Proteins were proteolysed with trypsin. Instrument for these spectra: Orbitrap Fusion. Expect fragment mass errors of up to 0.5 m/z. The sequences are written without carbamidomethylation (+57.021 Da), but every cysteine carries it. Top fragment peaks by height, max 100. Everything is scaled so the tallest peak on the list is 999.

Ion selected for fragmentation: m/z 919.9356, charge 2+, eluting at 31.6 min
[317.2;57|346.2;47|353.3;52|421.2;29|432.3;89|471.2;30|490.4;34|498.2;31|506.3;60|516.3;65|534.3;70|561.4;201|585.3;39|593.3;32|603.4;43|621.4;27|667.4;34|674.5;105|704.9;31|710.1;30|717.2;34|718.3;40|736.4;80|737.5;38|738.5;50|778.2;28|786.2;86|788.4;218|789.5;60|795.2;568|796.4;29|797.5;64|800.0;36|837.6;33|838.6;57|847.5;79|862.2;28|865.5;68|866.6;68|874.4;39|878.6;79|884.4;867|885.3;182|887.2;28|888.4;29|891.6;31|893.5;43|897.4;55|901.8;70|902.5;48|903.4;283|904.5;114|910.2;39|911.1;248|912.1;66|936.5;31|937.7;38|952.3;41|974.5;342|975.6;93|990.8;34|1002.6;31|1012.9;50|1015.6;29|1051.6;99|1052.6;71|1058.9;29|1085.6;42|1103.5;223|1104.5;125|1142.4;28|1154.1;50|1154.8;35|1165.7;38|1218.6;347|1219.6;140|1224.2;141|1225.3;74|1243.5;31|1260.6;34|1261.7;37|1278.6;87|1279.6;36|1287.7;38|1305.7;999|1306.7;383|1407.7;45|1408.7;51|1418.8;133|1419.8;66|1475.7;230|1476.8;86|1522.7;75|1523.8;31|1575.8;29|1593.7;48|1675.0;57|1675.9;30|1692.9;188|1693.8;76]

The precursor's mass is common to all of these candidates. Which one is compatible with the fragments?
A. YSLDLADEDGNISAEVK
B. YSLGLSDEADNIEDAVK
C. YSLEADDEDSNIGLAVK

(B)

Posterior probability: 0.99
Assignments:
- y3, 317.2
- b3-H2O, 346.2
- b4, 421.2
- y4, 432.3
- a5, 506.3
- b5-H2O, 516.3
- b5, 534.3
- y5, 561.4
- a6, 593.3
- b6-H2O, 603.4
- b6, 621.4
- y6, 674.5
- b7, 736.4
- b7 isotope, 737.5
- y15-H2O 2+, 786.2
- y7, 788.4
- y7 isotope, 789.5
- y15 2+, 795.2
- b8-H2O, 847.5
- b8, 865.5
- y8, 903.4
- y8 isotope, 904.5
- parent-H2O 2+, 911.1
- b9, 936.5
- y9, 974.5
- y9 isotope, 975.6
- b10, 1051.6
- b10 isotope, 1052.6
- y10-H2O, 1085.6
- y10, 1103.5
- y10 isotope, 1104.5
- y11, 1218.6
- y11 isotope, 1219.6
- b12-H2O, 1260.6
- b12, 1278.6
- b12 isotope, 1279.6
- y12-H2O, 1287.7
- y12, 1305.7
- y12 isotope, 1306.7
- b13, 1407.7
- y13, 1418.8
- y13 isotope, 1419.8
- y14, 1475.7
- y14 isotope, 1476.8
- b14, 1522.7
- b14 isotope, 1523.8
- b15, 1593.7
- b16, 1692.9
- b16 isotope, 1693.8